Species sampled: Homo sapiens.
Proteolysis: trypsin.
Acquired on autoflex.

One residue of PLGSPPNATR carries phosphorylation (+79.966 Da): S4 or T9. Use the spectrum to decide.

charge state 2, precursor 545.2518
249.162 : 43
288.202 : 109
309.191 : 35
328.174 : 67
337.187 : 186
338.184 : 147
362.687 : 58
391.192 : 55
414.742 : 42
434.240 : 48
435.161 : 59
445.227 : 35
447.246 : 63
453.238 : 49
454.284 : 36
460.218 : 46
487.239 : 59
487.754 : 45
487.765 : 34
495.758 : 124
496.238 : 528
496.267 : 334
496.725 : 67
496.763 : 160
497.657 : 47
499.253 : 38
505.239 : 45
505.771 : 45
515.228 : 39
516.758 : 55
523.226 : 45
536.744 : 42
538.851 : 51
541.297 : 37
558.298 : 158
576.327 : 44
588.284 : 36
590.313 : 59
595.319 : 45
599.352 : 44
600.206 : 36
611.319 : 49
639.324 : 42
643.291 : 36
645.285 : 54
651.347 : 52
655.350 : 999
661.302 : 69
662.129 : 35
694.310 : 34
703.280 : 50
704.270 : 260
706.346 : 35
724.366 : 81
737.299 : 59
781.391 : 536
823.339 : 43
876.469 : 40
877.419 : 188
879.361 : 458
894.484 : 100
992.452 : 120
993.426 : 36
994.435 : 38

Site: S4. Peptide: PLGS[Phospho]PPNATR. Agreement with y6++ at 328.174, y5 at 558.298 and y6 at 655.350 is found for S4 but not for T9.

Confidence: near certain, 99%
Explained peaks:
* 558.30 = y5
* 655.35 = y6
* 328.17 = y6++
* 879.36 = y8
* 992.45 = y9
* 496.73 = y9++
* 435.16 = b4
* 724.37 = y7-H3PO4
* 362.69 = y7-H3PO4++
* 781.39 = y8-H3PO4
* 391.19 = y8-H3PO4++
* 894.48 = y9-H3PO4
* 337.19 = b4-H3PO4
* 434.24 = b5-H3PO4
* 496.27 = precursor-H3PO4++
* 536.74 = precursor-NH3++